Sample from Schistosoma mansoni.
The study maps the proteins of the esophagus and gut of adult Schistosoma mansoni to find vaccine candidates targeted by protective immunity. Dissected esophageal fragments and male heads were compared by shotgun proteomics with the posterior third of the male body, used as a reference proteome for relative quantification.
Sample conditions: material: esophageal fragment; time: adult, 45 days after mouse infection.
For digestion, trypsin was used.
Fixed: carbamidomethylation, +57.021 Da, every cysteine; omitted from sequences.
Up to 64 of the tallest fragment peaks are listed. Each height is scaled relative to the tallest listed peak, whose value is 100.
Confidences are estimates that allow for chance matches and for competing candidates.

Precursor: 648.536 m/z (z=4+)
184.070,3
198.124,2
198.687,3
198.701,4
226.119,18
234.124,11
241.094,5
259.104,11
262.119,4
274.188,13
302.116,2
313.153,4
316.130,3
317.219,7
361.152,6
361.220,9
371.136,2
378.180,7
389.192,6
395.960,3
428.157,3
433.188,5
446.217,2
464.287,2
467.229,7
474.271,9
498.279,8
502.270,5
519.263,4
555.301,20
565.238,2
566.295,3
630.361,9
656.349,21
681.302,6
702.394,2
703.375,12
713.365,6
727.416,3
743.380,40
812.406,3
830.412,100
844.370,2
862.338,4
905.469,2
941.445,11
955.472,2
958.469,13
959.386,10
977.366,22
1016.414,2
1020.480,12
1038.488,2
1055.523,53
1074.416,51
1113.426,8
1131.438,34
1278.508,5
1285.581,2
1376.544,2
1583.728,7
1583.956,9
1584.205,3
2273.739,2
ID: GSNFGPPGHYEYDDPQSSTGHSVR - fairly confident
Formula: C111H155N33O40
Monoisotopic mass: 2590.1109 Da
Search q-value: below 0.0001
Taxon: Schistosoma mansoni
Order not fixed by the main ion series: G1-N3, F4-Y12, V23-R24
Peak annotations: {"y8": 830.412, "y10": 1055.523, "y7": 743.380, "y6": 656.349, "y5": 555.301, "PQ internal": 226.119, "y9": 958.469, "y2": 274.188, "NF-CO internal": 234.124, "y9-NH3": 941.445, "b3": 259.104, "b18-H2O 2+": 959.386, "y3": 361.220, "y4": 498.279, "PPGHYE internal": 681.302, "PPGH internal": 389.192, "b3-H2O": 241.094, "NF internal": 262.119, "y10-H2O 2+": 519.263, "PQS internal": 313.153, "y8-H2O": 812.406, "PQ-CO internal": 198.124, "y10-NH3": 1038.488, "y12": 1285.581}